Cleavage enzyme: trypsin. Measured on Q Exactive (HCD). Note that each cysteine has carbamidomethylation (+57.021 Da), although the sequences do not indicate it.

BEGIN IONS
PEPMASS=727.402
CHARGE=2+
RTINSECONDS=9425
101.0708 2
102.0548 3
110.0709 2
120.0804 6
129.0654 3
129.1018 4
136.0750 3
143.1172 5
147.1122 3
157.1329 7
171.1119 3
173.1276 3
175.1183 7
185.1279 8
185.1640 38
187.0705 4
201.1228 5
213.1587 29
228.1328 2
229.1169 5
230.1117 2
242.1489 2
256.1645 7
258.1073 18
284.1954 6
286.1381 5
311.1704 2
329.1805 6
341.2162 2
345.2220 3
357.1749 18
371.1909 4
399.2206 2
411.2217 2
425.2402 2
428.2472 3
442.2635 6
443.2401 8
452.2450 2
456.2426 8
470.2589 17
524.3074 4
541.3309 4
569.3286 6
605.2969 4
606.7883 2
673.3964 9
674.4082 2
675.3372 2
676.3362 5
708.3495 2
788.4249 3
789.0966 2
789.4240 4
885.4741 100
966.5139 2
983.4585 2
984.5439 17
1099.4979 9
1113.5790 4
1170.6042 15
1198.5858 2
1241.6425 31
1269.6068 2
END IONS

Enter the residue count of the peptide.
Peptide length = 14 residues.

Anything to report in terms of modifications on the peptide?
No modification to report.

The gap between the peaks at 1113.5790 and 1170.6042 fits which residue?
With a residue mass of 57.0215, glycine (G) matches the gap of 57.0252.

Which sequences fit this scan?
IVAGEVPDSLQGLR
Assignment confidence: firm

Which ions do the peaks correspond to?
175.12 -> y1 | 345.22 -> y3 | 673.40 -> y6 | 788.42 -> y7 | 885.47 -> y8 | 443.24 -> y8^2 | 984.54 -> y9 | 1113.58 -> y10 | 1170.60 -> y11 | 1241.64 -> y12 | 213.16 -> b2 | 284.20 -> b3 | 341.22 -> b4 | 470.26 -> b5 | 569.33 -> b6 | 452.25 -> b5-H2O | 185.16 -> a2 | 442.26 -> a5 | 541.33 -> a6 | 129.07 -> int AG | 143.12 -> int VA-CO | 171.11 -> int VA | 173.13 -> int SL-CO | 187.07 -> int GE | 201.12 -> int SL | 228.13 -> int VAG | 229.12 -> int EV | 242.15 -> int LQ | 258.11 -> int AGE | 286.14 -> int GEV | 311.17 -> int SLQ-H2O | 329.18 -> int SLQ | 357.17 -> int VAGE | 101.07 -> imm Q | 102.05 -> imm E